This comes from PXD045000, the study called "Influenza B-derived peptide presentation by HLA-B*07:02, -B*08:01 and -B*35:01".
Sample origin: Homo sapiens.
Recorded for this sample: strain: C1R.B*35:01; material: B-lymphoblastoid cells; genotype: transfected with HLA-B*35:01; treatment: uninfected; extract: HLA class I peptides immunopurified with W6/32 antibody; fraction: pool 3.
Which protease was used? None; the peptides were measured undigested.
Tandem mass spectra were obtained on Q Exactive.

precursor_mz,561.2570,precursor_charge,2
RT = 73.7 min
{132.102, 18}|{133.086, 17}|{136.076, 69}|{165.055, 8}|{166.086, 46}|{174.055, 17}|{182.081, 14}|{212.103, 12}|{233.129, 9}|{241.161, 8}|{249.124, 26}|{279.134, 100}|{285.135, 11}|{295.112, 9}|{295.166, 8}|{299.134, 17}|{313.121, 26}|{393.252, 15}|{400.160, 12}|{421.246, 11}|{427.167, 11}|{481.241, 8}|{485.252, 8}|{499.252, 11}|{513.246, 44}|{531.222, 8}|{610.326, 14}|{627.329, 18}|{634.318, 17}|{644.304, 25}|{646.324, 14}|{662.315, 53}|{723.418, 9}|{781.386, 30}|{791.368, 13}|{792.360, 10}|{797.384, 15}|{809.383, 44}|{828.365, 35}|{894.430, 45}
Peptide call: YPNSSLFM[Oxidation]F
Certainty: 0.90
Close rivals: none
Mods: oxidation on M8; Mass error: +8.5 ppm; Explained intensity: 55%; Cleavages seen: 3 of 8; Protein: Tetratricopeptide repeat protein 39C (TTC39C, Q8N584); Taxon: Homo sapiens; Observed mass: 1120.499 Da; Order not fixed by the main ion series: Y1-L6
Interpreted peaks:
- 166.086: y1
- 313.121: y2
- 662.315: b6
- 809.383: b7
- 249.124: y2-CH4SO
- 295.112: y2-H2O
- 797.384: y7-CH4SO
- 894.430: y8-CH4SO
- 531.222: b5-H2O
- 644.304: b6-H2O
- 791.368: b7-H2O
- 792.360: b7-NH3
- 233.129: a2
- 634.318: a6
- 781.386: a7
- 299.134: internal PNS
- 499.252: internal PNSSL
- 646.324: internal PNSSLF
- 136.076: Y immonium